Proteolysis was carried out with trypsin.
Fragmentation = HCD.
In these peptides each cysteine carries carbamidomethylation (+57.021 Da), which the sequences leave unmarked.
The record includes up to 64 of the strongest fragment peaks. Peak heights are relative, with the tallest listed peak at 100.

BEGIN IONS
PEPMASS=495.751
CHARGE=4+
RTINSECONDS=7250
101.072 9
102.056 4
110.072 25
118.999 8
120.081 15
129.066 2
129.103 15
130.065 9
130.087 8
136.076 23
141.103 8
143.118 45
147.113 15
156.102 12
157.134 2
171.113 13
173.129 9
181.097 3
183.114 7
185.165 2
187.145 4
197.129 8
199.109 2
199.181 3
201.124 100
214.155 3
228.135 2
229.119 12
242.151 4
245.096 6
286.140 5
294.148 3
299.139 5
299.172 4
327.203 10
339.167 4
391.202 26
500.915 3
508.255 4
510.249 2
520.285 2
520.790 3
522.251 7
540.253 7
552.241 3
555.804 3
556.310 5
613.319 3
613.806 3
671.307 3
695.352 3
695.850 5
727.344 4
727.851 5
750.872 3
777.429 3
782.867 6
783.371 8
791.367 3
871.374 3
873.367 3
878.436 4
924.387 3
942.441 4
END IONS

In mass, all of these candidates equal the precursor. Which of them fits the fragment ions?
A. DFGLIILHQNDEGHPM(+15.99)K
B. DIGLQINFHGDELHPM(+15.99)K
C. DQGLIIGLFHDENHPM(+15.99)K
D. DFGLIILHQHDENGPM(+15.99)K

It is B, DIGLQINFHGDELHPM(+15.99)K.

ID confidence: 99%
Peak labels:
- 101.072: immonium Q
- 102.056: immonium E
- 110.072: immonium H
- 120.081: immonium F
- 129.103: y1-H2O
- 130.087: y1-NH3
- 143.118: internal IG-CO
- 147.113: y1
- 171.113: internal IG
- 201.124: a2
- 214.155: internal LQ-CO
- 228.135: internal IN
- 229.119: b2
- 242.151: internal LQ
- 245.096: internal PM(+15.99)
- 286.140: b3
- 294.148: y2
- 299.172: internal GLQ
- 327.203: y3-CH4SO
- 391.202: y3
- 508.255: y9-CH4SO++
- 510.249: b5-NH3
- 540.253: y9++
- 695.352: y12-CH4SO++
- 695.850: y12-CH4SO++ isotope
- 727.344: y12++
- 727.851: y12++ isotope
- 782.867: y13-NH3++
- 783.371: y13-NH3++ isotope
- 791.367: y13++
- 878.436: y8-CH4SO
- 942.441: y8